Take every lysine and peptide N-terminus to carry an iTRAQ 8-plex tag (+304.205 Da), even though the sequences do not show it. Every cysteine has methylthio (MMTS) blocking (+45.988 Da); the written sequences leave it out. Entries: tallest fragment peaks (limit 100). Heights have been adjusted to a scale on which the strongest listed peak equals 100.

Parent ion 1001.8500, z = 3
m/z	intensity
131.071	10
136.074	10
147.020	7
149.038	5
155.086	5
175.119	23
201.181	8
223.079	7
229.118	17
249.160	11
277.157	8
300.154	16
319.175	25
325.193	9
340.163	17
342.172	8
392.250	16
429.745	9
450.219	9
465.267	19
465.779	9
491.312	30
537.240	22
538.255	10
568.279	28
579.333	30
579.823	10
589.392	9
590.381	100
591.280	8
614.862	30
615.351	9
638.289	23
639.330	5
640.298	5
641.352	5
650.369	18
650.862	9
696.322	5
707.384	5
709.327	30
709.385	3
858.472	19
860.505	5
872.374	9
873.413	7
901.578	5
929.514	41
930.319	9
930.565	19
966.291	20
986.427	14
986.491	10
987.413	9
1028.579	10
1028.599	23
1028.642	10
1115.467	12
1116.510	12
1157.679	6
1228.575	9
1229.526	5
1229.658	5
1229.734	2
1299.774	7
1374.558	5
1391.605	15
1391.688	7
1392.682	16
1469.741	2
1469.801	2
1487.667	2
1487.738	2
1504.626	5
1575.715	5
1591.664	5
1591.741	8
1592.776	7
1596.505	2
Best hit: SVVPGGGAVEAALSIYLENYATSMGSR
Chance of being right: 99%
Monoisotopic mass: 3002.5326 Da
Share of listed intensity explained: 41%
Bond coverage: 15 of 26
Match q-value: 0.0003
Source protein: T-complex protein 1 subunit alpha (TCP1, P17987)
Location: 407-433
Organism: Homo sapiens
Neutral mass: 3002.528 Da
Order not fixed by the main ion series: P4-V9, E10-L13, S14-I15, N19-Y20, G25-S26
Peak annotations: immonium Y = 136.074, y1 = 175.119, internal-AVE = 300.154, y3 = 319.175, internal-PGGGA = 340.163, b1 = 392.250, y4 = 450.219, b2 = 491.312, y5 = 537.240, b3 = 590.381, y6 = 638.289, y12++ = 696.322, y7 = 709.327, y9 = 986.427, b9 = 1028.599, y10 = 1115.467, y11 = 1228.575, y12 = 1391.605, y13-NH3 = 1487.667, y14 = 1591.741

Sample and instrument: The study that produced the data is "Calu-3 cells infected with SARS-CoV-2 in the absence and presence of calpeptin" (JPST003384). organism=Homo sapiens. Conditions of this sample: strain: Calu-3; material: cells. Cleavage enzyme: trypsin. Data were collected on TripleTOF 5600.